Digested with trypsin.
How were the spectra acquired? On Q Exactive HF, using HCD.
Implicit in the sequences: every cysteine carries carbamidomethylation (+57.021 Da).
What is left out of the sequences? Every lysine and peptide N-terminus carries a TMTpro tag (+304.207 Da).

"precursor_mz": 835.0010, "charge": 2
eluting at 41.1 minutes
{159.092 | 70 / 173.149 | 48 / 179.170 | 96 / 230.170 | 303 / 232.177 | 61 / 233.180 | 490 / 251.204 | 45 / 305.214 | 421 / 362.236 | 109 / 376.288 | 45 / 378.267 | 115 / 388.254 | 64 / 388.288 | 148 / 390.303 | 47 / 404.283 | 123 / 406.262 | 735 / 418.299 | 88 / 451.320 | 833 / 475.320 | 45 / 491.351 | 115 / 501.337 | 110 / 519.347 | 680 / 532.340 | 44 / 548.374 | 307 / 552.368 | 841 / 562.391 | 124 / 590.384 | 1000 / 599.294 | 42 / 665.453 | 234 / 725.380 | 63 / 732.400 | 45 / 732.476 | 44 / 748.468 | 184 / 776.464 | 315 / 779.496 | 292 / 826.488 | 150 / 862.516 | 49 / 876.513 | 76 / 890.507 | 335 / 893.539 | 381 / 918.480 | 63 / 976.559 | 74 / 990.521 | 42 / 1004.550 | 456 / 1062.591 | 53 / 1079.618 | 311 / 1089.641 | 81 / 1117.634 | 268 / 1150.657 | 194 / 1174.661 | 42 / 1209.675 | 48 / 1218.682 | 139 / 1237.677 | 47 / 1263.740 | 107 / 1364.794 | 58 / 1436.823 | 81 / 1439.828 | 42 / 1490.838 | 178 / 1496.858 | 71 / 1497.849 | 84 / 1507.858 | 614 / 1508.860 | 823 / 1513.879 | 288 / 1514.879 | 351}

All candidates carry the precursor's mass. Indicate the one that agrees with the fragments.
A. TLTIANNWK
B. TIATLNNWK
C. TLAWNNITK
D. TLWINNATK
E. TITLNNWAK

(C)
For the b and y ions, the match counts are 6 for A, 8 for B, 16 for C, 8 for D and 6 for E.

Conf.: 99%
Marked peaks: y1 (451.320); y2 (552.368); y3 (665.453); y4 (779.496); y5 (893.539); y6 (1079.618); y7 (1150.657); y8 (1263.740); b1 (406.262); b2 (519.347); b3 (590.384); b4 (776.464); b5 (890.507); b6 (1004.550); b7 (1117.634); b8 (1218.682); y5-NH3 (876.513); y6-NH3 (1062.591); b2-H2O (501.337); a1 (378.267); a2 (491.351); a3 (562.391); a4 (748.468); a5 (862.516); a6 (976.559); a7 (1089.641); p-NH3²⁺ (826.488); imm. W (159.092); intact tag (305.214)